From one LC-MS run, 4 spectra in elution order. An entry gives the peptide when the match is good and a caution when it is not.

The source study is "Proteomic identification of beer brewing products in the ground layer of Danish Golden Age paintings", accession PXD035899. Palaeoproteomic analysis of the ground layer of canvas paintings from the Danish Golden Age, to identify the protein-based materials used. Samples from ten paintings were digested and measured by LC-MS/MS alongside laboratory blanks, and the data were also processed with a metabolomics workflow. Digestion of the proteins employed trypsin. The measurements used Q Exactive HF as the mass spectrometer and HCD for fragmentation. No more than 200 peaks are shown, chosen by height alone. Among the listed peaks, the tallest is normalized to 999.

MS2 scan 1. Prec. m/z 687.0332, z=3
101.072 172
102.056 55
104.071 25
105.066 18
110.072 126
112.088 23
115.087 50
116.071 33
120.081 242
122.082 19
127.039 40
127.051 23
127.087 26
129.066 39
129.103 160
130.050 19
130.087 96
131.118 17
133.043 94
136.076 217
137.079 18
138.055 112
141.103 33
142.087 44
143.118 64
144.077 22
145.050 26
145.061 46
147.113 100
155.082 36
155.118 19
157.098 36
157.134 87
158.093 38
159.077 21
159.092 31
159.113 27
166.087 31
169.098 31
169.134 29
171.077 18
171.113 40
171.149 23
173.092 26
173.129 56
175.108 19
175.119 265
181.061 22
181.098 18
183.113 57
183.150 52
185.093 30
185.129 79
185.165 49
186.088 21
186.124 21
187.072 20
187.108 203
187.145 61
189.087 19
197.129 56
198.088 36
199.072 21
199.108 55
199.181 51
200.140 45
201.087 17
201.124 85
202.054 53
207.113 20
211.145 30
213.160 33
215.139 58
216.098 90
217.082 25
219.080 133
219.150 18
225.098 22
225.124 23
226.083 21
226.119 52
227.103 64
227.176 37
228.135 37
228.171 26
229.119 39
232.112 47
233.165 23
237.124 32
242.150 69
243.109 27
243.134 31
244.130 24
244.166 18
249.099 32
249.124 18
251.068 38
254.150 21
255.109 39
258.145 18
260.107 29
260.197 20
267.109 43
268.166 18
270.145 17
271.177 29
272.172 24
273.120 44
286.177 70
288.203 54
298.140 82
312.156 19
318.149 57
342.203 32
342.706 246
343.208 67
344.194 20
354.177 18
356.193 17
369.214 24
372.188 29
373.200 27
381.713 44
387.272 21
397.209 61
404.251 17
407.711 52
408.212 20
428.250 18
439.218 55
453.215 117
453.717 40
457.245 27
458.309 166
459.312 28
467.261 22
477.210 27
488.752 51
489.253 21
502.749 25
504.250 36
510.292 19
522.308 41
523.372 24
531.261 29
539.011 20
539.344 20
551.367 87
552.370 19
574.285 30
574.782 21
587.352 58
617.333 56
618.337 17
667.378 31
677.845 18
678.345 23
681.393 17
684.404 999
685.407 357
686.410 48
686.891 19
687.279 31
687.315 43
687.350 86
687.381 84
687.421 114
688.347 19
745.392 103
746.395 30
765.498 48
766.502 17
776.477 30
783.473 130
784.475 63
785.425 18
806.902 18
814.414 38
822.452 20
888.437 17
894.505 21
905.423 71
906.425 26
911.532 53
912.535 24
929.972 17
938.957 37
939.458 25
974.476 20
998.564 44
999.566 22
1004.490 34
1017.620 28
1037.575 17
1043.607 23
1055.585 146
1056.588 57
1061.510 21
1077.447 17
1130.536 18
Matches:
  AM[Oxidation]VK[Carboxymethyl]LQC[Carbamidomethyl]VGSQVPEAVLR - 0.75
Assignments: y6 = 684.404; y6 M+1 = 685.407; y1 = 175.119; y6++ = 342.706; immonium Q = 101.072; y4 = 458.309; y10 = 1055.585; b2 = 219.080; y7 = 783.473; b7++ = 453.215; b6 = 745.392; immonium C(cam) = 133.043; internal PEA = 298.140; b7 = 905.423; y6++ M+1 = 343.208; y7 M+1 = 784.475; internal VPEA = 397.209; y5 = 587.352; y10 M+1 = 1056.588; b3 = 318.149; b5 = 617.333; immonium E = 102.056; y2 = 288.203; y8 = 911.532; internal VGS-H2O = 226.119; y6 M+2 = 686.410; y9 = 998.564; internal GSQ = 273.120; b7++ M+1 = 453.717; internal GSQ-H2O = 255.109; y1-NH3 = 158.093; b4 = 504.250; b2-CH4SO = 155.082; b8 = 1004.490; y6-NH3 = 667.378; b6 M+1 = 746.395; y2-NH3 = 271.177; b9++ = 531.261; internal VGSQ = 372.188; y4 M+1 = 459.312; b6++ = 373.200; b7 M+1 = 906.425; b8++ = 502.749; internal VGS = 244.130; y8 M+1 = 912.535; immonium R-NH3 = 112.088; y9 M+1 = 999.566; y3 = 387.272; y8-NH3 = 894.505; b3-CH4SO = 254.150; b9 = 1061.510; internal PEAVL = 510.292; internal K[Carboxymethyl]LQ = 428.250; b10-H2O = 1130.536; b5 M+1 = 618.337; y10-H2O = 1037.575; b6-CH4SO = 681.393

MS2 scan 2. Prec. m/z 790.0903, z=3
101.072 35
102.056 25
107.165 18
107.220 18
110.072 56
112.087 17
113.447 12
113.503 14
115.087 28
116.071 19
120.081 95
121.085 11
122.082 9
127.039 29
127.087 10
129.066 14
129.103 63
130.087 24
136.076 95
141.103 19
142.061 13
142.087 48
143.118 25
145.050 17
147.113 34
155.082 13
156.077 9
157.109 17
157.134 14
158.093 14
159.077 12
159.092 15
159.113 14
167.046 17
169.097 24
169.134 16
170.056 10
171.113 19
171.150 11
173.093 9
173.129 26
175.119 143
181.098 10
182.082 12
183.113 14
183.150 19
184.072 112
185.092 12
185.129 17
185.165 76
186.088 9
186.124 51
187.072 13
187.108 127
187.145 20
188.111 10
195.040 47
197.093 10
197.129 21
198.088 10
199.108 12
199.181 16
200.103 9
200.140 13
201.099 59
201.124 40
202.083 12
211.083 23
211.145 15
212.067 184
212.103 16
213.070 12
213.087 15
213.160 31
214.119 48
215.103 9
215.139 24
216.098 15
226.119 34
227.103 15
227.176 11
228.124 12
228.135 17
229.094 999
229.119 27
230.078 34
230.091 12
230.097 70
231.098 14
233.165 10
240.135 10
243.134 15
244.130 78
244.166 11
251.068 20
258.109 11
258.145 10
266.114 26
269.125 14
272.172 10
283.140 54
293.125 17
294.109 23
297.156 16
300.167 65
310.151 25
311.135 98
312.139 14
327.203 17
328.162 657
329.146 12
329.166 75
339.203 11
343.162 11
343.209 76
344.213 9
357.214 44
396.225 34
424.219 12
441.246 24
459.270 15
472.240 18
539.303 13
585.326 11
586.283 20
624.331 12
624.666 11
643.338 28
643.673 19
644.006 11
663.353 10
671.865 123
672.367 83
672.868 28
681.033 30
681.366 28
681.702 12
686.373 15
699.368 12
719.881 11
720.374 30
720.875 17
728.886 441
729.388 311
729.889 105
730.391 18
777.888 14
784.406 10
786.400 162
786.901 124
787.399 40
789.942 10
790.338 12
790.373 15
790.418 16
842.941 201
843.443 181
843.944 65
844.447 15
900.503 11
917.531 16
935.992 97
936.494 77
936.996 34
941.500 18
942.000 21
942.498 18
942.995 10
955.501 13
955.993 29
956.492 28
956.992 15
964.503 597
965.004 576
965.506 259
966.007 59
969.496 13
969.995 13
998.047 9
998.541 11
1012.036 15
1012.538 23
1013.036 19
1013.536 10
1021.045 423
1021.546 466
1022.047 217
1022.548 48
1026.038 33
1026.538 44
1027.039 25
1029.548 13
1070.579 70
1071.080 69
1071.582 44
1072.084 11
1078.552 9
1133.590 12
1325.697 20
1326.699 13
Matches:
  NNVIGK[Carboxymethyl]LDNPAQELTFGRPAR - 0.75
Assignments: b2 = 229.094; b3 = 328.162; y17++ = 964.503; y17++ M+1 = 965.004; y18++ M+1 = 1021.546; y13++ = 728.886; y18++ = 1021.045; y13++ M+1 = 729.388; y17++ M+2 = 965.506; y18++ M+2 = 1022.047; y15++ = 842.941; b2-NH3 = 212.067; y15++ M+1 = 843.443; y14++ = 786.400; y1 = 175.119; y14++ M+1 = 786.901; y12++ = 671.865; y13++ M+2 = 729.889; b3-NH3 = 311.135; y16++ = 935.992; immonium F = 120.081; y12++ M+1 = 672.367; internal GK[Carboxymethyl] = 244.130; y16++ M+1 = 936.494; internal VI-CO = 185.165; y3 = 343.209; b3 M+1 = 329.166; y19++ = 1070.579; y19++ M+1 = 1071.080; a3 = 300.167; y15++ M+2 = 843.944; a2 = 201.099; y17++ M+3 = 966.007; internal NPA = 283.140; internal NV-CO = 186.124; internal NV = 214.119; y18++ M+3 = 1022.548; y19++ M+2 = 1071.582; internal IGK[Carboxymethyl] = 357.214; y14++ M+2 = 787.399; internal LD-CO = 201.124; immonium Q = 101.072; y16++ M+2 = 936.996; internal DN = 230.078; internal VI = 213.160; y18+++ = 681.033; y13-NH3++ = 720.374; y17-NH3++ = 955.993; y17-NH3++ M+1 = 956.492; y12++ M+2 = 672.868; y18+++ M+1 = 681.366; internal LD = 229.119; immonium E = 102.056; b3-H2O = 310.151; internal IG-CO = 143.118; b4 = 441.246; internal PA = 169.097; internal LT = 215.139; y18-NH3++ = 1012.538; b2-H2O = 211.083; internal LT-H2O = 197.129; internal LT-CO = 187.145; y12-NH3 = 1325.697; internal IG = 171.113; internal PA-CO = 141.103; y18-NH3++ M+1 = 1013.036; y13++ M+3 = 730.391; internal GK[Carboxymethyl]LD = 472.240; immonium R-NH3 = 112.087; y13-NH3++ M+1 = 720.875; y1-H2O = 157.109; internal NVI = 327.203; internal PAQ = 297.156; y8 = 917.531; internal NP = 212.103; internal EL = 243.134; y15++ M+3 = 844.447; y17-NH3++ M+2 = 956.992; y8++ = 459.270; y6-NH3 = 686.373; y18-H2O++ = 1012.036; b3-NH3 M+1 = 312.139; y14-NH3++ = 777.888; y1-NH3 = 158.093; y9-NH3 = 1029.548; y17-H2O++ = 955.501; y5-NH3 = 539.303; y12-NH3 M+1 = 1326.699; b2-NH3 M+1 = 213.070; internal DN-CO = 202.083; b4-NH3 = 424.219; internal AQE = 329.146; y18+++ M+2 = 681.702; y13-H2O++ = 719.881; y19++ M+3 = 1072.084; immonium F M+1 = 121.085; internal LDN = 343.162; y8-NH3 = 900.503; internal QE = 258.109; y12-NH3++ = 663.353; prec-NH3+++ = 784.406; y18-NH3++ M+2 = 1013.536; internal AQ = 200.103; y3 M+1 = 344.213

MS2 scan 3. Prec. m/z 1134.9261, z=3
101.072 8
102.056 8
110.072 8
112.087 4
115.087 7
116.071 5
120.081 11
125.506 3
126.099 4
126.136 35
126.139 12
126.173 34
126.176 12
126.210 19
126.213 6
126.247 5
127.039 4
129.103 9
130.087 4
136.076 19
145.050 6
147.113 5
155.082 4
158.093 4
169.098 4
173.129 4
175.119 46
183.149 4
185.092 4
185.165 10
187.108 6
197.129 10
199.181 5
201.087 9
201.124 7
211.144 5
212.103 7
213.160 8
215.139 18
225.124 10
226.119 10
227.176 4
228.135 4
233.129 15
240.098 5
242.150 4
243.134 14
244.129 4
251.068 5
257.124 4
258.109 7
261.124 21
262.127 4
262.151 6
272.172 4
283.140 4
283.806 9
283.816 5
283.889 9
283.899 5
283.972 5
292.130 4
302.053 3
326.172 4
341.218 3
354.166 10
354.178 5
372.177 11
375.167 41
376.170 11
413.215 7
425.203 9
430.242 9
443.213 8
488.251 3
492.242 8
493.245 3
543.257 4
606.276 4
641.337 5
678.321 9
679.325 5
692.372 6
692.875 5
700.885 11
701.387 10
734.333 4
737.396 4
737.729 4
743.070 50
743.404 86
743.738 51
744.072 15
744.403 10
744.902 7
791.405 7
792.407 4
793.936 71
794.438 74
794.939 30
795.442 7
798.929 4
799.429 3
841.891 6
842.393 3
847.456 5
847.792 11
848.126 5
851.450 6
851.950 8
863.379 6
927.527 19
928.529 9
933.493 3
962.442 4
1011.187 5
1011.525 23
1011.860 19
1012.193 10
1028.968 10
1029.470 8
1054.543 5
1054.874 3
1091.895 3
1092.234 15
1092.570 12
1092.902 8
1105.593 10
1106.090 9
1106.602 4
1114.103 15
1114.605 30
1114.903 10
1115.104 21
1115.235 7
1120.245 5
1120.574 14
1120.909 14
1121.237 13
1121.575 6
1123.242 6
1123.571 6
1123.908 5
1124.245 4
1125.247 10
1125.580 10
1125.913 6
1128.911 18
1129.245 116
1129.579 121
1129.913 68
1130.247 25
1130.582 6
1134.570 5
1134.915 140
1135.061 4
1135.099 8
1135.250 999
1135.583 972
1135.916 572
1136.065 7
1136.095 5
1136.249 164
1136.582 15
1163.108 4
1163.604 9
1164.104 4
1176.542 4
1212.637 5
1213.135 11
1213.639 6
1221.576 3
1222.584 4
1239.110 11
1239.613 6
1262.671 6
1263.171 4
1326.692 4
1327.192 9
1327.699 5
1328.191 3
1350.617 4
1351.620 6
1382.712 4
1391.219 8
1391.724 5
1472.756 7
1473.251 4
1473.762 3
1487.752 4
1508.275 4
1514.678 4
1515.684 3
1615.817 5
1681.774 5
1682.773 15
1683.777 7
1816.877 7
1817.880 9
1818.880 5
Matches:
  ELEAYQQ[Deamidated]VVDQQLRDVSPGYRPITVSPGTR - 0.50
  ELEAYQ[Deamidated]QVVDQQLRDVSPGYRPITVSPGTR - 0.35
Localization is not certain.
Assignments for the first candidate: prec+++ = 1134.915; prec-NH3+++ M+1 = 1129.579; prec-NH3+++ = 1129.245; y15++ M+1 = 794.438; y15++ = 793.936; prec-NH3+++ M+2 = 1129.913; y1 = 175.119; y20++ M+1 = 1114.605; y15++ M+2 = 794.939; prec-NH3+++ M+3 = 1130.247; y20++ M+2 = 1115.104; y9 = 927.527; immonium Y = 136.076; a2 = 215.139; prec-H2O+++ = 1128.911; y20++ = 1114.103; b2 = 243.134; y22-NH3++ M+1 = 1213.135; y13++ = 700.885; b3 = 372.177; y13++ M+1 = 701.387; b2-H2O = 225.124; y20-NH3++ = 1105.593; b3-H2O = 354.166; b4-H2O = 425.203; y21-NH3++ M+1 = 1163.604; y4 = 430.242; y20-NH3++ M+1 = 1106.090; b15 M+1 = 1817.880; y9 M+1 = 928.529; y24-NH3++ M+1 = 1327.192; b4 = 443.213; y16++ M+1 = 851.950; immonium Q = 101.072; a1 = 102.056; y4-NH3 = 413.215; b15 = 1816.877; y15++ M+3 = 795.442; y22-NH3++ M+2 = 1213.639; y13-NH3++ = 692.372; b7 = 863.379; y16++ = 851.450; y13-NH3++ M+1 = 692.875; y22-NH3++ = 1212.637; y27+++ = 1011.187; y24-NH3++ M+2 = 1327.699; b15 M+2 = 1818.880; b10 = 1176.542; y21-NH3++ M+2 = 1164.104; b5 = 606.276; immonium R-NH3 = 112.087; y24-NH3++ = 1326.692; b6 = 734.333; y1-NH3 = 158.093; b8 = 962.442; y21-NH3++ = 1163.108; y24-NH3++ M+3 = 1328.191; y29+++ = 1091.895

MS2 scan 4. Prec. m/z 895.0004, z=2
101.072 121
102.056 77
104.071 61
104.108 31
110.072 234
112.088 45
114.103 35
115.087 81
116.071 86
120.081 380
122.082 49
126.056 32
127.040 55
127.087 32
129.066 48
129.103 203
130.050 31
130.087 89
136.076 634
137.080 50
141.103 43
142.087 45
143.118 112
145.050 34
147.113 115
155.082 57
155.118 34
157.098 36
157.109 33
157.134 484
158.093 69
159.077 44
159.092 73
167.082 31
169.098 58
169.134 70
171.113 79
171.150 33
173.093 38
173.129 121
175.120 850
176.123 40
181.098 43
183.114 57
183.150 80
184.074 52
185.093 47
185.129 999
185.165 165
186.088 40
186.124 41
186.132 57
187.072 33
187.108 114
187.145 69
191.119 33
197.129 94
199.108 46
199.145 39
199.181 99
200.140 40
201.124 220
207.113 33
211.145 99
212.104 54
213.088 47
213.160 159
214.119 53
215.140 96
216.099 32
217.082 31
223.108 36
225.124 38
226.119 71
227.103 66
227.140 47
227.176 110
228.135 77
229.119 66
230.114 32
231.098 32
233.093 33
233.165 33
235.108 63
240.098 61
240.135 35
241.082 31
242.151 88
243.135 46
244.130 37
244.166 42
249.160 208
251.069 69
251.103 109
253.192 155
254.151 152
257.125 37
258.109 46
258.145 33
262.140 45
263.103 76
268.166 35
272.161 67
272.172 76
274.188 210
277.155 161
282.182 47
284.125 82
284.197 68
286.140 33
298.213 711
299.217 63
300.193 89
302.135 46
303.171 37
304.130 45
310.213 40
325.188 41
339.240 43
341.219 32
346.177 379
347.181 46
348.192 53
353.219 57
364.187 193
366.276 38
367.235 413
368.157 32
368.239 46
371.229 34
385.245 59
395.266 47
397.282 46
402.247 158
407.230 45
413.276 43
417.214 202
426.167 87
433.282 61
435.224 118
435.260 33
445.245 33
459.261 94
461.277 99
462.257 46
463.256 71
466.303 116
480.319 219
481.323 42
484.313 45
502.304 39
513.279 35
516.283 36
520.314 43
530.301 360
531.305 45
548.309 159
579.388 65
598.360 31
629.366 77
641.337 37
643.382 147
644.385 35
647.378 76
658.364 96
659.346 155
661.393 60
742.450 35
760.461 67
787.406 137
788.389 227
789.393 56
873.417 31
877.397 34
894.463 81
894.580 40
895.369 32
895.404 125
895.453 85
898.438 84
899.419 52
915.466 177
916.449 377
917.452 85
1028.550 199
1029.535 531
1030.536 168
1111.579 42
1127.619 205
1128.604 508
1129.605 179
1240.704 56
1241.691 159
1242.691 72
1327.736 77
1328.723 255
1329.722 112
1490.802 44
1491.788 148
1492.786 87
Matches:
  AIIYSIVLQEQQ[Deamidated]QVR - 0.50
  AIIYSIVLQEQ[Deamidated]QQVR - 0.35
  AIIYSIVLQ[Deamidated]EQQQVR - 0.10
Localization is not certain.
Assignments for the first candidate: b2 = 185.129; y1 = 175.120; b3 = 298.213; immonium Y = 136.076; y8 = 1029.535; y9 = 1128.604; a2 = 157.134; internal IYS-H2O = 346.177; y7 = 916.449; b5-H2O = 530.301; y11 = 1328.723; y6 = 788.389; internal SI = 201.124; y2 = 274.188; internal IY-CO = 249.160; internal IYS = 364.187; y9 M+1 = 1129.605; y8 M+1 = 1030.536; internal IV-CO = 185.165; internal IY = 277.155; internal IV = 213.160; b5 = 548.309; y10 = 1241.691; y3 = 402.247; y5 = 659.346; y12 = 1491.788; b6-H2O = 643.382; immonium Q = 101.072; internal SI-CO = 173.129; y11 M+1 = 1329.722; internal II = 227.176; internal YS = 251.103; internal II-CO = 199.181; b4 = 461.277; internal SIV = 300.193; internal LQ = 242.151; y12 M+1 = 1492.786; y7 M+1 = 917.452; y7-H2O = 898.438; internal QV = 228.135; immonium E = 102.056; y10 M+1 = 1242.691; internal YSIV = 463.256; y1-NH3 = 158.093; b7 = 760.461; b3 M+1 = 299.217; a4 = 433.282; internal QE-H2O = 240.098; b6 = 661.393; internal SI-H2O = 183.114; b11-H2O = 1240.704; y6 M+1 = 789.393; y7-NH3 = 899.419; immonium Y M+1 = 137.080; internal SIV-H2O = 282.182; internal QE = 258.109; internal IYS-H2O M+1 = 347.181; b5-H2O M+1 = 531.305; immonium R-NH3 = 112.088; internal SIVL = 413.276; a5 = 520.314; y9-NH3 = 1111.579; internal QV-CO = 200.140; y1 M+1 = 176.123; internal YS-CO = 223.108; b7-H2O = 742.450; y4-H2O = 513.279; b6-H2O M+1 = 644.385; internal YS-H2O = 233.093; y1-H2O = 157.109; internal QE-CO = 230.114; internal VLQ = 341.219